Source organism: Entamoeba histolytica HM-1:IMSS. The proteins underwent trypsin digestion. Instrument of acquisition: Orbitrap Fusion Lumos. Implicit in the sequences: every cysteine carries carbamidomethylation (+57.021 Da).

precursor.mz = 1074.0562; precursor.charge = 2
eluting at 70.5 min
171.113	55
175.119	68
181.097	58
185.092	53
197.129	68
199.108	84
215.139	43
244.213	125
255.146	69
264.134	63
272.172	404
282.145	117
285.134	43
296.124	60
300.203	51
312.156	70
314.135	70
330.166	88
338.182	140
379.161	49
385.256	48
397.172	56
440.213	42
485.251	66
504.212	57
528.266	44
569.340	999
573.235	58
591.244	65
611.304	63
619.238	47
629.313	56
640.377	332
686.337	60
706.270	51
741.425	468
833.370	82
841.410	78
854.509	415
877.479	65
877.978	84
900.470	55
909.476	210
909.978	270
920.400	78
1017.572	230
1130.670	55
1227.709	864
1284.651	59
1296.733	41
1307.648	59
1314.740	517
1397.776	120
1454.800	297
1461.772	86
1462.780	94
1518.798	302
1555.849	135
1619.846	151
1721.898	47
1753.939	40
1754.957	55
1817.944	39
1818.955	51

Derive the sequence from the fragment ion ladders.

Neutral precursor mass: 2146.098 Da, from m/z 1074.0562 at charge 2+.

y series, C-terminal residue first, counted from water plus a proton (19.018):
y1 175.119: +156.101 = R
y2 272.172: +97.053 = P
y3 385.256: +113.084 = L/I
y5 569.340: +184.084 = maybe P + S; order not shown
y6 640.377: +71.037 = A
y7 741.425: +101.048 = T
y8 854.509: +113.084 = L/I
y9 1017.572: +163.063 = Y
y11 1227.709: +210.137 = maybe L/I + P; order not shown
y12 1314.740: +87.031 = S
y13 1461.772: +147.032 = M(+15.99)
y14 1518.798: +57.026 = G
y15 1619.846: +101.048 = T
y17 1817.944: +198.098 = maybe P + T; order not shown
Last y -> MH+ (whole peptide): 329.16 = a stretch of undetermined residues

We read the b series from the N-terminus, starting from a proton (1.007):
b2 215.139: +214.132 = maybe L/I + T; order not shown
b3 330.166: +115.027 = D
b5 528.266: +198.100 = maybe P + T; order not shown
b6 629.313: +101.047 = T
b7 686.337: +57.024 = G
b8 833.370: +147.033 = M(+15.99)
b9 920.400: +87.030 = S

So far the sequence reads [214.132]D[198.100]TGM[Oxidation]S[210.137]YLTA[184.084]LPR, with masses in place of the unread parts. Each L may be isoleucine.

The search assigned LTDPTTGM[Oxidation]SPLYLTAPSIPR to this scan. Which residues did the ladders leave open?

214.132 = LT (calculated 214.132)
198.100 = PT (calculated 198.100)
210.137 = PL (calculated 210.137)
184.084 = PS (calculated 184.085)
Its calculated mass is 2146.098 Da, and the precursor gives 2146.098.

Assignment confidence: firm, 99%
Identified fragments:
m/z 175.12: y1
m/z 272.17: y2
m/z 385.26: y3
m/z 569.34: y5
m/z 640.38: y6
m/z 741.43: y7
m/z 854.51: y8
m/z 1017.57: y9
m/z 1227.71: y11
m/z 1314.74: y12
m/z 1461.77: y13
m/z 1518.80: y14
m/z 1619.85: y15
m/z 1817.94: y17
m/z 909.48: y17^2
m/z 215.14: b2
m/z 330.17: b3
m/z 528.27: b5
m/z 629.31: b6
m/z 686.34: b7
m/z 833.37: b8
m/z 920.40: b9
m/z 255.15: y2-17
m/z 1296.73: y12-18
m/z 1397.78: y13-64
m/z 1454.80: y14-64
m/z 1555.85: y15-64
m/z 1753.94: y17-64
m/z 877.48: y17-64^2
m/z 900.47: y17-18^2
m/z 197.13: b2-18
m/z 312.16: b3-18
m/z 611.30: b6-18
m/z 171.11: internal PT-28
m/z 181.10: internal PT-18
m/z 185.09: internal SP
m/z 199.11: internal PT
m/z 296.12: internal TDP-18
m/z 314.14: internal TDP
m/z 504.21: internal PTTGM[Oxidation]
m/z 591.24: internal PTTGM[Oxidation]S
m/z 877.98: y17-64^2 iso1
m/z 909.98: y17^2 iso1
m/z 1462.78: y13 iso1
m/z 1754.96: y17-64 iso1
m/z 1818.96: y17 iso1